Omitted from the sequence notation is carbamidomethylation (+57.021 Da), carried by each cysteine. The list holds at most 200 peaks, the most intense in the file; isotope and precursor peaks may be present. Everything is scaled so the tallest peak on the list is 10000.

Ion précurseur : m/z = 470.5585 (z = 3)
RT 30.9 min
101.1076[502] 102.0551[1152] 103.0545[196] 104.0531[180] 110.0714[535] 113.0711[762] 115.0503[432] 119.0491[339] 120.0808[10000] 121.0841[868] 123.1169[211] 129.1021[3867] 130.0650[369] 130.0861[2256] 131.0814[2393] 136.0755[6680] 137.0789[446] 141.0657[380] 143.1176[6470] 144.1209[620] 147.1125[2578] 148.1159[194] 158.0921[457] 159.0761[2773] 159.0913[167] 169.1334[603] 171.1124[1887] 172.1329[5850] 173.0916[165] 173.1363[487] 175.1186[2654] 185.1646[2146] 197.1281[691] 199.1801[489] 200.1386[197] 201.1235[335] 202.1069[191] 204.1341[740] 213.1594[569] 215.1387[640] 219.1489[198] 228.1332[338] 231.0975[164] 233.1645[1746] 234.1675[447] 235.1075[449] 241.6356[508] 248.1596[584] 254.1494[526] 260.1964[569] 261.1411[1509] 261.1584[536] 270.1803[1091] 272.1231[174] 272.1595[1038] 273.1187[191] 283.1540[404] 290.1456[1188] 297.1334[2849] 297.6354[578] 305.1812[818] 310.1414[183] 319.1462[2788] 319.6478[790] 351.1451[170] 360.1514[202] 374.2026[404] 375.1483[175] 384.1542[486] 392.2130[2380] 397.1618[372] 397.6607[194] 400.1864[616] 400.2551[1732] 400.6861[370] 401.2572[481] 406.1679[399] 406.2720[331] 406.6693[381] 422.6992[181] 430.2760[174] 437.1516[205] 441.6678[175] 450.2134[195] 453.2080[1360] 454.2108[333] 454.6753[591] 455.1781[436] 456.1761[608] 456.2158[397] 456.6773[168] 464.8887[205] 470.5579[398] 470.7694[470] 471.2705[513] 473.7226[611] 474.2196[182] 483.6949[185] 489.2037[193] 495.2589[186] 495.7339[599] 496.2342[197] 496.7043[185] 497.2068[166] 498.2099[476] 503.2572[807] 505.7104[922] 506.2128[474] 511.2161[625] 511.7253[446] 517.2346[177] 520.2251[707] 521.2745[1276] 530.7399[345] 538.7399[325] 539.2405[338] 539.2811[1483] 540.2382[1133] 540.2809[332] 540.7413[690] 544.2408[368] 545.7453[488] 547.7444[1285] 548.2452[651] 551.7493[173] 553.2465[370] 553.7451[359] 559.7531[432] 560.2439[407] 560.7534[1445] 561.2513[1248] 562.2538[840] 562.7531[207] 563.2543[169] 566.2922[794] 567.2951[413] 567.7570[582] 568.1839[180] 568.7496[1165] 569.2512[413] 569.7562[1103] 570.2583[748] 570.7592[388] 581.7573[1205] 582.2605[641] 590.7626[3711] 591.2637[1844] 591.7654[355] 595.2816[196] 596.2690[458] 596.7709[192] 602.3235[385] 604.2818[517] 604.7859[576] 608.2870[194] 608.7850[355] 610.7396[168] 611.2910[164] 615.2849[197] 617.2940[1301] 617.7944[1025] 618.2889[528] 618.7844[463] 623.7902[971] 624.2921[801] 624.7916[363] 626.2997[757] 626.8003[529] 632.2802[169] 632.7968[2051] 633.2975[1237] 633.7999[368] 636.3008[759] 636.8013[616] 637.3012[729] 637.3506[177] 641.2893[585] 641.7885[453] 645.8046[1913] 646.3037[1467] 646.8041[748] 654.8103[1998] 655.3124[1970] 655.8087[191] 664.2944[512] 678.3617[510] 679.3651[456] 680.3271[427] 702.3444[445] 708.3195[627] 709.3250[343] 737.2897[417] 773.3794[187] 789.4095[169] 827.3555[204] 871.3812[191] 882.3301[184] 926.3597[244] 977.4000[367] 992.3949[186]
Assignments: y1+ at 147.11; y2+ at 248.16; y3+ at 305.18; y4+ at 392.21; y5+ at 539.28; y6+ at 702.34; y7+ at 773.38; y8+ at 926.36; y9++ at 520.23; y11++ at 626.30; y12++ at 654.81; b2+ at 159.08; b3+ at 272.16; b7+ at 708.32; b8+ at 871.38; y1-H2O+ at 129.10; y1-NH3+ at 130.09; y4-H2O+ at 374.20; y5-H2O+ at 521.27; y5-H2O++ at 261.14; y8-H2O++ at 454.68; y9-H2O++ at 511.22; y10-H2O++ at 560.75; y11-H2O++ at 617.29; y12-H2O++ at 645.80; b2-H2O+ at 141.07; b3-H2O+ at 254.15; a2+ at 131.08; a7+ at 680.33; prec+++ at 470.56; GLV internal at 270.18; imm K at 101.11; imm F at 120.08; imm Y at 136.08; imm F isotope at 121.08; imm Y isotope at 137.08; y1+ isotope at 148.12; y8-H2O++ isotope at 455.18; y5+ isotope at 540.28; y10-H2O++ isotope at 561.25; y11-H2O++ isotope at 617.79; y11++ isotope at 626.80; y12-H2O++ isotope at 646.30; y12-H2O++ 2nd isotope at 646.80; y12++ isotope at 655.31; y12++ 2nd isotope at 655.81; b7+ isotope at 709.33
Assignment: TGLVIDAYFSGTK plus a calcium ion in place of two protons (+37.947 Da), site not determined - very likely, 90%

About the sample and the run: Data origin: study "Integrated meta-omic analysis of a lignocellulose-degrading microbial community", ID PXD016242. Sample conditions: organism: SEM1b microbial consortium (Ruminiclostridium thermocellum, Coprothermobacter proteolyticus, Methanothermobacter thermautotrophicus and others); material: cells from culture; medium: spruce cellulose medium; time: 18 h. Peptides were produced with trypsin as the protease. Run on Q Exactive, fragmented with HCD.